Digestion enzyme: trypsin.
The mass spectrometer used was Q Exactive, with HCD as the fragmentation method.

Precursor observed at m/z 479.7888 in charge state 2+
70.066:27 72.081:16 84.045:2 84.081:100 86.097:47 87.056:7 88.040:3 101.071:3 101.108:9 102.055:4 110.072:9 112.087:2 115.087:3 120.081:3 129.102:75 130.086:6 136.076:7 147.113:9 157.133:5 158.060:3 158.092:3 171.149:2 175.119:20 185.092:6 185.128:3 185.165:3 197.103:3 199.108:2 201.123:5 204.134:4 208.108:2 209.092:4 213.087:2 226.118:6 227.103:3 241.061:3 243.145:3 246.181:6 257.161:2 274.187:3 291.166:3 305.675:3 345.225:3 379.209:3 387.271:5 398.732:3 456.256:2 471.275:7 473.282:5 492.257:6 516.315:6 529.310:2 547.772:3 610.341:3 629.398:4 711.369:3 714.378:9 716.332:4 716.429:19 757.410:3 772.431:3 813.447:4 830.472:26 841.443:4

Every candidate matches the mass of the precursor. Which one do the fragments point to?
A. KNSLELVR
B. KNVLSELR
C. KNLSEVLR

Chosen: A (KNSLELVR). Ion types: b and y; matched: 8 for A, 4 for B and 6 for C.

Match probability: 99%
Marked peaks: {"imm(V)": 72.081, "imm(E-H2O)": 84.045, "imm(K-NH3)": 84.081, "imm(L/I)": 86.097, "imm(N)": 87.056, "a1": 101.108, "imm(E)": 102.055, "imm(R-NH3)": 112.087, "y1-NH3": 158.092, "y1": 175.119, "b2-NH3": 226.118, "b2": 243.145, "y2-NH3": 257.161, "y2": 274.187, "y3": 387.271, "prec-NH3^2": 471.275, "y4": 516.315, "y5": 629.398, "y6": 716.429, "y7-NH3": 813.447, "y7": 830.472}